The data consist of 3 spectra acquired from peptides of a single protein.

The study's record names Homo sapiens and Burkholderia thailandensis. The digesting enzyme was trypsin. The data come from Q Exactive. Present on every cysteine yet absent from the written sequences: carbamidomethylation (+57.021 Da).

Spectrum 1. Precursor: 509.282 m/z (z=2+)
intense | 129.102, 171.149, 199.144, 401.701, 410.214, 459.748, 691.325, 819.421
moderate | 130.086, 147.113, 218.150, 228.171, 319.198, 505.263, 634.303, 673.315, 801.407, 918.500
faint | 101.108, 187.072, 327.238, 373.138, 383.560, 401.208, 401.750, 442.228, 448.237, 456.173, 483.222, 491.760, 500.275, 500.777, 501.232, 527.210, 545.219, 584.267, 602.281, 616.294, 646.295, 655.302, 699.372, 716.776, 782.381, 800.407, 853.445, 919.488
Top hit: VVKGEGETAK 0.99
Annotation: 101.11 (imm(K)) | 129.10 (y1-H2O) | 130.09 (y1-NH3) | 147.11 (y1) | 171.15 (a2) | 187.07 (int. GE) | 199.14 (b2) | 218.15 (y2) | 228.17 (int. VK) | 319.20 (y3) | 327.24 (b3) | 373.14 (int. GEGE) | 401.21 (y8-H2O^2) | 401.70 (y8-NH3^2) | 410.21 (y8^2) | 448.24 (y4) | 459.75 (y9^2) | 500.28 (precursor-H2O^2) | 505.26 (y5) | 616.29 (y6-H2O) | 634.30 (y6) | 673.32 (y7-H2O) | 691.33 (y7) | 699.37 (b7) | 800.41 (b8) | 801.41 (y8-H2O) | 819.42 (y8) | 853.45 (b9-H2O)

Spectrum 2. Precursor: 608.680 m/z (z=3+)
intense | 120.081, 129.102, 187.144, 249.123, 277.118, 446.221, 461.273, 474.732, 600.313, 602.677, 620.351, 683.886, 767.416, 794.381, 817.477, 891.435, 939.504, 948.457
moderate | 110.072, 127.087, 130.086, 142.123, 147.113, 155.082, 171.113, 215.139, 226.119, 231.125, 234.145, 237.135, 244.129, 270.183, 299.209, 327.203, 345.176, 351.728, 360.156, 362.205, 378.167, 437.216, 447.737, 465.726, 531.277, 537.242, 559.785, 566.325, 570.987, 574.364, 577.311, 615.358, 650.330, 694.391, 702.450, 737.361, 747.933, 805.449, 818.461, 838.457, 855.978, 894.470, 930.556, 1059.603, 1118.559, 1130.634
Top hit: LTDKHVAEIDKLVQSK 0.99
Annotation: 110.07 (imm(H)) | 129.10 (y1-H2O) | 130.09 (y1-NH3) | 147.11 (y1) | 187.14 (a2) | 215.14 (b2) | 234.15 (y2) | 345.18 (y3-NH3) | 351.73 (y6^2) | 362.21 (y3) | 437.22 (int. HVAE) | 447.74 (b8^2) | 461.27 (y4) | 570.99 (y15^3) | 574.36 (y5) | 577.31 (b5-H2O) | 602.68 (precursor-H2O^3) | 615.36 (y11^2) | 683.89 (y12^2) | 694.39 (b6) | 702.45 (y6) | 747.93 (y13^2) | 805.45 (y14^2) | 817.48 (y7) | 855.98 (y15^2) | 894.47 (b8) | 930.56 (y8) | 1059.60 (y9) | 1130.63 (y10)

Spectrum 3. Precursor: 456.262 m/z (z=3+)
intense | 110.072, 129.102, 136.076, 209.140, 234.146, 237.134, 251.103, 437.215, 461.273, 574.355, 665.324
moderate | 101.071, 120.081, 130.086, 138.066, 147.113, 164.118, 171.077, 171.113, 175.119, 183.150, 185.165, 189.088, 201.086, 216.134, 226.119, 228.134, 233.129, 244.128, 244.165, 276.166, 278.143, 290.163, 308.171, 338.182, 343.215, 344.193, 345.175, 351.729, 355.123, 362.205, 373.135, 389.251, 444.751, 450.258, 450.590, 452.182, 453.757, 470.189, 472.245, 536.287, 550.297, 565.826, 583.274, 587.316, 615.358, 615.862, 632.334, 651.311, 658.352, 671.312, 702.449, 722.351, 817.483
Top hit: HVAEIDKLVQSK 0.99
Annotation: 101.07 (imm(Q)) | 110.07 (imm(H)) | 129.10 (y1-H2O) | 130.09 (y1-NH3) | 147.11 (y1) | 171.11 (int. VA) | 201.09 (int. AE) | 209.14 (a2) | 216.13 (y2-H2O) | 228.13 (int. VQ) | 234.15 (y2) | 237.13 (b2) | 244.13 (int. DK) | 290.16 (b3-H2O) | 308.17 (b3) | 343.22 (y6-NH3^2) | 344.19 (y3-H2O) | 345.18 (y3-NH3) | 351.73 (y6^2) | 362.21 (y3) | 437.22 (b4) | 444.75 (b8-H2O^2) | 450.26 (precursor-H2O^3) | 450.59 (precursor-NH3^3) | 453.76 (b8^2) | 461.27 (y4) | 550.30 (b5) | 565.83 (y10^2) | 574.36 (y5) | 615.36 (y11^2) | 615.86 (y11^2 13C) | 665.32 (b6) | 702.45 (y6) | 817.48 (y7)

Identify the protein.
Ribosome-recycling factor (frr, Q2SWZ5, Burkholderia thailandensis).

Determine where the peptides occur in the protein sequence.
VVKGEGETAK (117-126), LTDKHVAEIDKLVQSK (164-179), HVAEIDKLVQSK (168-179).

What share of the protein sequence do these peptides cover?
Out of 186 residues, 26; that is 14%.